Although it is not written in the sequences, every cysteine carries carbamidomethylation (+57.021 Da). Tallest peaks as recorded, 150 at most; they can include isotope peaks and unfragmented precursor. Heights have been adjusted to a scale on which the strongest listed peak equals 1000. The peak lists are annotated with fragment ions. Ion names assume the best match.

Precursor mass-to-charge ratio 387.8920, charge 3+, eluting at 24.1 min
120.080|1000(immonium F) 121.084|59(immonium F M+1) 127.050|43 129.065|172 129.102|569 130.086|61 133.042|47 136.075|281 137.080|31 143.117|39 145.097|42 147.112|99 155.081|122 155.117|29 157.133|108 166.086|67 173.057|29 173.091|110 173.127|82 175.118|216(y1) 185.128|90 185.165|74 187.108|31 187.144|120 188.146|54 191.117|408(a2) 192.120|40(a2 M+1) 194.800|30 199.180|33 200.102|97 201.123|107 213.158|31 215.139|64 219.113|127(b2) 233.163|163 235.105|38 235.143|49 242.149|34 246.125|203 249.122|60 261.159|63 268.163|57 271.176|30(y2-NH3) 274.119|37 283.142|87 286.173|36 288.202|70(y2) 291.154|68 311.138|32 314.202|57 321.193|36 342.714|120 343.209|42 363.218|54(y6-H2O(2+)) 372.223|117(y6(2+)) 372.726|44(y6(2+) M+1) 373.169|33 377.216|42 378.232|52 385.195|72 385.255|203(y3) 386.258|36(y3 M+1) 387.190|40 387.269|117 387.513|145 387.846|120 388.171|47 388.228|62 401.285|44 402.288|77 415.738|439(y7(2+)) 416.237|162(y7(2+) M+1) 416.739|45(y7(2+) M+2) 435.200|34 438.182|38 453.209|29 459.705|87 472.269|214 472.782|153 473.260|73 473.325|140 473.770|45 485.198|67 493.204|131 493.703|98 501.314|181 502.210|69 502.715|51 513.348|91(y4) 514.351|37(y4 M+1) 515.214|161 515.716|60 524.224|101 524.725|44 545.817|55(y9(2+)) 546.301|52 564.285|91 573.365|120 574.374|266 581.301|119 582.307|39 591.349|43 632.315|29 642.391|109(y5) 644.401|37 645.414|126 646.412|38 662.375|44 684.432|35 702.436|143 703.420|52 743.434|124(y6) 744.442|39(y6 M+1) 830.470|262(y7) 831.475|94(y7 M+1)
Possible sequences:
1. AFISTEKPIR (high)
Elemental formula: C53H88N14O15; Calculated mass: 1160.6554 Da; Error: -1.0 ppm; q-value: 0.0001; Protein's organism: Caenorhabditis elegans; Order not fixed by the main ion series: none

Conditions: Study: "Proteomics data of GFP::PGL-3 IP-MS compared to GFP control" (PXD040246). Sample origin: Caenorhabditis elegans. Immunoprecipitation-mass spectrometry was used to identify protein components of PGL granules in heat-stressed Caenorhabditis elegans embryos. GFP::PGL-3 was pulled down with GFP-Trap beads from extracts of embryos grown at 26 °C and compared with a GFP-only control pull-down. Sample conditions: material: embryos; treatment: heat stress (26 °C); extract: GFP-Trap immunoprecipitation. Proteolysis: trypsin. Mass spectrometer: Orbitrap Exploris 480. Fragmentation method: HCD.